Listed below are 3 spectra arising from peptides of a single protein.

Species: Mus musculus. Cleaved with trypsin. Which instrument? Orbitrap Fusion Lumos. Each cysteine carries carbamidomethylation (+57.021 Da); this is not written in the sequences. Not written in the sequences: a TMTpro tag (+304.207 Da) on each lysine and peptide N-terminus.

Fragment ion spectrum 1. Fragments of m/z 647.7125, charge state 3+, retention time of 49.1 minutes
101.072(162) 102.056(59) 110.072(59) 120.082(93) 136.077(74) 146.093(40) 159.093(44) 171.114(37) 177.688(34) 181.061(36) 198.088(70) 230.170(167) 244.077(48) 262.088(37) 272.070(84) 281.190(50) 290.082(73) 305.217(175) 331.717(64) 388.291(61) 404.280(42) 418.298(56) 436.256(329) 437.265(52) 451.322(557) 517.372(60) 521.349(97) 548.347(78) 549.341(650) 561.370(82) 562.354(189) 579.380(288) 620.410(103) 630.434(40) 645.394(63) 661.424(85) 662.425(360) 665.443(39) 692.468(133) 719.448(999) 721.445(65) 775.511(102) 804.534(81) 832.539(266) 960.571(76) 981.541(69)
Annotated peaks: 451.322 is y1 | 579.380 is y2 | 692.468 is y3 | 981.541 is y5 | 436.256 is b1 | 549.341 is b2 | 662.425 is b3 | 719.448 is b4 | 832.539 is b5 | 561.370 is y2-H2O | 562.354 is y2-NH3 | 521.349 is a2 | 804.534 is a5 | 171.114 is int LG | 262.088 is int CE-CO | 272.070 is int CE-H2O | 290.082 is int CE | 101.072 is imm Q | 102.056 is imm E | 305.217 is intact tag
Interpretation: MILGIQCELQK
Confidence in the match: 99%

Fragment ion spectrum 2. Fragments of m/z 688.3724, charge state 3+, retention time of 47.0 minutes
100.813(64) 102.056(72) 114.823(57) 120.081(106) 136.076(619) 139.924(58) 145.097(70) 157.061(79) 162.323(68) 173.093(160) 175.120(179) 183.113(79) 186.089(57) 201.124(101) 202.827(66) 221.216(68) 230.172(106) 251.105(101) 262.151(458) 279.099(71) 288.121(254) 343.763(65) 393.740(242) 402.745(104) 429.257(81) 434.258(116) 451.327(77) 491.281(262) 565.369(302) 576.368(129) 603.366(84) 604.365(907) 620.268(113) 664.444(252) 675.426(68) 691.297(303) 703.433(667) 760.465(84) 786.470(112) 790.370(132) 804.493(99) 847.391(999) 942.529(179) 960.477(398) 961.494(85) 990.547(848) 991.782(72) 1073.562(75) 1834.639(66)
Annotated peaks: 175.120 is y1 | 262.151 is y2 | 620.268 is y5 | 691.297 is y6 | 790.370 is y7 | 847.391 is y8 | 960.477 is y9 | 1073.562 is y10 | 434.258 is b1 | 491.281 is b2 | 604.365 is b3 | 703.433 is b4 | 990.547 is b7 | 786.470 is b5-H2O | 576.368 is a3 | 145.097 is int TA-CO | 173.093 is int TA | 183.113 is int VT-H2O | 186.089 is int AN | 201.124 is int VT | 288.121 is int TAD | 102.056 is imm E
Interpretation: EGIVTADIIGVANEDSR
Confidence in the match: 99%

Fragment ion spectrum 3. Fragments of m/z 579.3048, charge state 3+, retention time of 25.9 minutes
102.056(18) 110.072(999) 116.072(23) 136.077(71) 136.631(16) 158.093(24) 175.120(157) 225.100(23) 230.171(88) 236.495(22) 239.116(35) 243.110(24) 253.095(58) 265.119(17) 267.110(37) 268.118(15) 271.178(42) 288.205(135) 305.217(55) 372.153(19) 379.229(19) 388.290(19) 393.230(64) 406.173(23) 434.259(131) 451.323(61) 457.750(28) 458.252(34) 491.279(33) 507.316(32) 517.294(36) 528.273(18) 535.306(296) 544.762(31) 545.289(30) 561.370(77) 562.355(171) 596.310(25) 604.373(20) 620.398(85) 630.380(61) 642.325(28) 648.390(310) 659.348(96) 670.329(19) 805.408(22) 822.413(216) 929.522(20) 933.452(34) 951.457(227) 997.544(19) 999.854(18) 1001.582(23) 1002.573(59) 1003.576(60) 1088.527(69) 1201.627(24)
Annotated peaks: 175.120 is y1 | 288.205 is y2 | 659.348 is y5 | 822.413 is y6 | 951.457 is y7 | 1088.527 is y8 | 544.762 is y8(2+) | 434.259 is b1 | 535.306 is b2 | 648.390 is b3 | 393.230 is b4(2+) | 457.750 is b5(2+) | 596.310 is b7(2+) | 158.093 is y1-NH3 | 271.178 is y2-NH3 | 642.325 is y5-NH3 | 933.452 is y7-H2O | 517.294 is b2-H2O | 630.380 is b3-H2O | 507.316 is a2 | 620.398 is a3 | 239.116 is int HE-CO | 243.110 is int NQ | 267.110 is int HE | 372.153 is int NQE | 406.173 is int YNQ | 102.056 is imm E | 110.072 is imm H | 136.077 is imm Y | 305.217 is intact tag
Interpretation: ETLHEYNQELR
Confidence in the match: 99%

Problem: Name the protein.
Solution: Teneurin-1 (Tenm1, Q9WTS4).